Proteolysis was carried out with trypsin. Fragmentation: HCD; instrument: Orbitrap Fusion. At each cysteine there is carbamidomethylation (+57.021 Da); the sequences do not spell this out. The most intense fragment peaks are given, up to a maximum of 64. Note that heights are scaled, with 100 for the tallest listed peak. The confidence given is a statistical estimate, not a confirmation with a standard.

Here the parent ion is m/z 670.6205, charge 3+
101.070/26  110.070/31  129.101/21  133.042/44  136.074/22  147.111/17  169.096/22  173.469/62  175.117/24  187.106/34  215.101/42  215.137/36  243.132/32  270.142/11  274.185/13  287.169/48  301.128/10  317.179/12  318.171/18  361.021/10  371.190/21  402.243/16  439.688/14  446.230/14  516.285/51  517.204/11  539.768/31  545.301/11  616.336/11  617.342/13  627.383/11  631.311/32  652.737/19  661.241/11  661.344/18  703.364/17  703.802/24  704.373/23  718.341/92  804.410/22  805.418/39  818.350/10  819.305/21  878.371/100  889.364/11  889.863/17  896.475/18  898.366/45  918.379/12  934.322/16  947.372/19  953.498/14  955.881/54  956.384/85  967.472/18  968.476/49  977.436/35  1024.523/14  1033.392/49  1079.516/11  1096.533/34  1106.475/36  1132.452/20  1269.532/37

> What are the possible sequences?
- VDCTQHYEVCSDNQVR (almost certain, 99%)

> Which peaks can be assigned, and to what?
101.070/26[imm Q]  110.070/31[imm H]  129.101/21[n/a]  133.042/44[imm C(cam)]  136.074/22[imm Y]  147.111/17[n/a]  169.096/22[n/a]  173.469/62[n/a]  175.117/24[y1]  187.106/34[a2]  215.101/42[b2]  215.137/36[n/a]  243.132/32[n/a]  270.142/11[n/a]  274.185/13[y2]  287.169/48[n/a]  301.128/10[internal-HY]  317.179/12[n/a]  318.171/18[n/a]  361.021/10[n/a]  371.190/21[n/a]  402.243/16[y3]  439.688/14[y7++]  446.230/14[n/a]  516.285/51[y4]  517.204/11[b8++]  539.768/31[n/a]  545.301/11[n/a]  616.336/11[n/a]  617.342/13[n/a]  627.383/11[n/a]  631.311/32[y5]  652.737/19[n/a]  661.241/11[n/a]  661.344/18[n/a]  703.364/17[n/a]  703.802/24[y11++]  704.373/23[n/a]  718.341/92[y6]  804.410/22[n/a]  805.418/39[n/a]  818.350/10[y13++]  819.305/21[n/a]  878.371/100[y7]  889.364/11[y14-H2O++]  889.863/17[y14-NH3++]  896.475/18[n/a]  898.366/45[y14++]  918.379/12[n/a]  934.322/16[n/a]  947.372/19[y15-NH3++]  953.498/14[n/a]  955.881/54[y15++]  956.384/85[y15++ 13C]  967.472/18[n/a]  968.476/49[n/a]  977.436/35[y8]  1024.523/14[n/a]  1033.392/49[b8]  1079.516/11[n/a]  1096.533/34[n/a]  1106.475/36[y9]  1132.452/20[b9]  1269.532/37[y10]
Looks chimeric with: LEQYTSAVQGNK, charge 2, m/z 669.34; its peaks: 147.11 [y1], 243.13 [b2], 371.19 [b3], 446.23 [y4], 545.30 [y5], 616.34 [y6], 703.36 [y7], 804.41 [y8], 967.47 [y9]